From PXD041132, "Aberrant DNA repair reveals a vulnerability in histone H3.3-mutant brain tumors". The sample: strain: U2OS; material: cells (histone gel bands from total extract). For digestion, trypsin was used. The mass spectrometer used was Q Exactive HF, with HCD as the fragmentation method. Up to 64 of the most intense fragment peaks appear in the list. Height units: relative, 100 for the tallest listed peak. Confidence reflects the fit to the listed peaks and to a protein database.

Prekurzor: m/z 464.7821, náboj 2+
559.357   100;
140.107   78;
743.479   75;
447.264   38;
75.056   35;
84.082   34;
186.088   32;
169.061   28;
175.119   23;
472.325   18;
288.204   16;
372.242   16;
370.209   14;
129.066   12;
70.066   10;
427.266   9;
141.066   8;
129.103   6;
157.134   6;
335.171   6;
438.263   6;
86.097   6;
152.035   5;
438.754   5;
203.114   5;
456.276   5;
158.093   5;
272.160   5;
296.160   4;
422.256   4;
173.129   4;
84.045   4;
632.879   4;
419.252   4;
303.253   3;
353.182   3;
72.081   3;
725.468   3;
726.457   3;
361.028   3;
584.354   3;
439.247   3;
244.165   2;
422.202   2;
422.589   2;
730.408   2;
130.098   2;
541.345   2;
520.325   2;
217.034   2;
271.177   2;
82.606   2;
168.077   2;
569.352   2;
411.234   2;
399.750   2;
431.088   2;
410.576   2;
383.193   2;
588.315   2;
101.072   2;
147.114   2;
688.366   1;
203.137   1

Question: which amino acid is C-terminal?
R, that is, arginine.

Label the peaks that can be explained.
84.045 -> immonium Q-NH3, 86.097 -> immonium L/I, 101.072 -> immonium Q, 158.093 -> a2, 168.077 -> b2-H2O, 169.061 -> b2-NH3, 175.119 -> y1, 186.088 -> b2, 244.165 -> K(+56.03)S-CO internal, 271.177 -> y2-NH3, 272.160 -> K(+56.03)S internal, 288.204 -> y2, 353.182 -> b3-NH3, 370.209 -> b3, 372.242 -> y5 2+, 427.266 -> y6-H2O 2+, 472.325 -> y3, 541.345 -> y4-H2O, 559.357 -> y4, 725.468 -> y5-H2O, 726.457 -> y5-NH3, 743.479 -> y5

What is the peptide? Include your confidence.
GQK(+56.03)SK(+56.03)LR (90%)